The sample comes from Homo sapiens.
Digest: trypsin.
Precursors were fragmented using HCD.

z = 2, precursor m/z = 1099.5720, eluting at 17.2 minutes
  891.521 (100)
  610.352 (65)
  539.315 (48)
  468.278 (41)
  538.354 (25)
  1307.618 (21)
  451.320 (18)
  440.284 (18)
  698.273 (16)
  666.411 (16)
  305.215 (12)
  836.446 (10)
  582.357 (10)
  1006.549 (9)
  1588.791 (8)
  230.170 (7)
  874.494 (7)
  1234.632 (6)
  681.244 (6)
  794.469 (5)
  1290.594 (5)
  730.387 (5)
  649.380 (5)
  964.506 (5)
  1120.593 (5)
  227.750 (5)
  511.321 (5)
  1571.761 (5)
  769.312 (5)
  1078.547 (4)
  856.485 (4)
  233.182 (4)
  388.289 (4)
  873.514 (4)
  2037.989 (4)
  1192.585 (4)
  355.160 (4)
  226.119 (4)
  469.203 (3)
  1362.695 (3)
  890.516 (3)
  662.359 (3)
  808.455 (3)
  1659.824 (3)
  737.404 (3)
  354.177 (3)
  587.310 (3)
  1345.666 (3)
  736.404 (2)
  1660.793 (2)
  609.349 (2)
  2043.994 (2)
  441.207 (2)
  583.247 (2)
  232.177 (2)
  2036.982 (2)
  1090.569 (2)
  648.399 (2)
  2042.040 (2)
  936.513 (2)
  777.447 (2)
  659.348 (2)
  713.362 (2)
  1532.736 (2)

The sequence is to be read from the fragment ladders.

The precursor ion at m/z 1099.5720 carries charge 2+, so its neutral mass is 2197.129 Da.

y ions read from the C-terminal end; the starting point is water plus a proton (19.018):
y1 451.320: +432.302 = K(+304.21)
y2 538.354: +87.034 = S
y3 666.411: +128.057 = Q
y4 794.469: +128.058 = Q
y5 891.521: +97.052 = P
y6 1006.549: +115.028 = D
y7 1120.593: +114.044 = N
y8 1234.632: +114.039 = N
y9 1362.695: +128.063 = Q
y11 1588.791: +226.096 = a gap that may be E + P (this step gives no order)
y12 1659.824: +71.033 = A
Last y -> MH+ (whole peptide): 538.31 = a gap that may be A + Y, or F + S, or H + P, after taking off the terminal +304.21 (this step gives no order)

b series, reading in from the N-terminus, initial value a proton (1.007):
b1 468.278: +467.271 = Y with the terminal +304.21
b2 539.315: +71.037 = A
b3 610.352: +71.037 = A
b5 836.446: +226.094 = a gap that may be E + P (this step gives no order)
b6 964.506: +128.060 = Q
b7 1078.547: +114.041 = N
b8 1192.585: +114.038 = N
b9 1307.618: +115.033 = D
b11 1532.736: +225.118 = a gap that may be P + Q (this step gives no order)
b12 1660.793: +128.057 = Q
MH+ - H2O - last b ion: 519.33 = a gap that may be K(+304.21) + S (this step gives no order)

These singly charged ions give only part of the sequence: [TMTpro]-YAA(226.094 Da)QNNDPQQSK[TMTpro].

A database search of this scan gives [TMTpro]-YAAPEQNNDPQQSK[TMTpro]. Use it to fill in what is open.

226.094 = PE (calculated 226.095)
Calculated mass 2197.126 Da; observed 2197.129 Da.

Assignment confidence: confident, 99%
Assignments:
internal-PQ	226.119
intact tag	305.215
internal-PQQ	354.177
internal-PEQ	355.160
a1+	440.284
internal-PQQS	441.207
y1+	451.320
b1+	468.278
internal-PEQN	469.203
a2+	511.321
y2+	538.354
b2+	539.315
a3+	582.357
internal-PEQNN	583.247
b3+	610.352
y3-H2O+	648.399
y3-NH3+	649.380
y3+	666.411
internal-PEQNND	698.273
y4-NH3+	777.447
y4+	794.469
a5+	808.455
b5+	836.446
y5-H2O+	873.514
y5-NH3+	874.494
y5+	891.521
a6+	936.513
b6+	964.506
y6+	1006.549
b7+	1078.547
p-H2O++	1090.569
y7+	1120.593
b8+	1192.585
y8+	1234.632
b9-NH3+	1290.594
b9+	1307.618
y9-NH3+	1345.666
y9+	1362.695
b11+	1532.736
y11-NH3+	1571.761
y11+	1588.791
y12+	1659.824
b12+	1660.793